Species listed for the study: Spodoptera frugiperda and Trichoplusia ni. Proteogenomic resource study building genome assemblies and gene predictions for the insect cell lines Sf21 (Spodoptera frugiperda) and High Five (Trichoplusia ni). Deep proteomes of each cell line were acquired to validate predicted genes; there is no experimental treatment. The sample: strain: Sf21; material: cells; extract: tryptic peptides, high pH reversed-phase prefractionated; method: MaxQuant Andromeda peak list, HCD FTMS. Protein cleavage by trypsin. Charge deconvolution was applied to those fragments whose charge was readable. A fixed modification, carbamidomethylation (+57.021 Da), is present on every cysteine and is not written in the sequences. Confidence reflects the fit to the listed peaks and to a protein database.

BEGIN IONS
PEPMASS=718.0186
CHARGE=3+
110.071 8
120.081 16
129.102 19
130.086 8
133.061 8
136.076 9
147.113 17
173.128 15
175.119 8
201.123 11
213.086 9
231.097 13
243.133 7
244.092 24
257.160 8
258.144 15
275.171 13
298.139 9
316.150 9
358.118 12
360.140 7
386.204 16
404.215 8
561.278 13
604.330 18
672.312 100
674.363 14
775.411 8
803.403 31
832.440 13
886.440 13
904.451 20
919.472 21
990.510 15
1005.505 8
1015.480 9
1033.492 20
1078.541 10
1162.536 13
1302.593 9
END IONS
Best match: FREQLETEEASIDSLEQK 99%
Explained intensity: 70%; Backbone bonds with an ion: 12 of 17; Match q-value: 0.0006; Neutral mass: 2151.034 Da; Stretches of unproven order: F1-Q4, I12-D13, S14-L15
Labelled peaks: [(147.113, "y1"), (275.171, "y2"), (404.215, "y3"), (604.330, "y5"), (832.440, "y7"), (919.472, "y8"), (990.510, "y9"), (561.278, "b4"), (674.363, "b5"), (803.403, "b6"), (904.451, "b7"), (1033.492, "b8"), (1162.536, "b9"), (129.102, "y1-H2O"), (130.086, "y1-NH3"), (257.160, "y2-H2O"), (258.144, "y2-NH3"), (386.204, "y3-H2O"), (886.440, "b7-H2O"), (1015.480, "b8-H2O"), (1302.593, "b11-H2O"), (775.411, "a6"), (1005.505, "a8"), (173.128, "SI-CO internal"), (201.123, "SI internal"), (213.086, "ET-H2O internal"), (231.097, "ET internal"), (243.133, "LE internal"), (298.139, "SID-H2O internal"), (316.150, "SID internal"), (360.140, "ETE internal"), (120.081, "Imm-F")]